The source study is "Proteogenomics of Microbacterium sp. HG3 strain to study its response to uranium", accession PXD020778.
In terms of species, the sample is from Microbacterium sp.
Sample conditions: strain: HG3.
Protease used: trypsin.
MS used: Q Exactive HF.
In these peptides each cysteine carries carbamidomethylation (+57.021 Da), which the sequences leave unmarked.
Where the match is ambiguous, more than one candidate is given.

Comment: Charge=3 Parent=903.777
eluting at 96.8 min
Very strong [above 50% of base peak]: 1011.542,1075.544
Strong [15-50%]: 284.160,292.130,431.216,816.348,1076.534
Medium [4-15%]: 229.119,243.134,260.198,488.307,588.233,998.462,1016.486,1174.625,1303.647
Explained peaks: y2 +IK 260.20, y4 +VE 488.31, y9 1075.54, y10 +V 1174.63, y11 +E 1303.65, b4 431.22, b9 1016.49, y9-CH4SO 1011.54, b3-H2O 284.16, b9-H2O 998.46, internal EV 229.12, internal LE 243.13, internal YQ 292.13, internal PM[+15.9949]EDV 588.23
What it could be:
1. STLEVEDEIYQVEVPM[+15.9949]EDVVEIK (0.90)
Monoisotopic mass: 2708.2990 Da
Backbone bonds with an ion: 7 of 22
Neutral mass: 2708.309 Da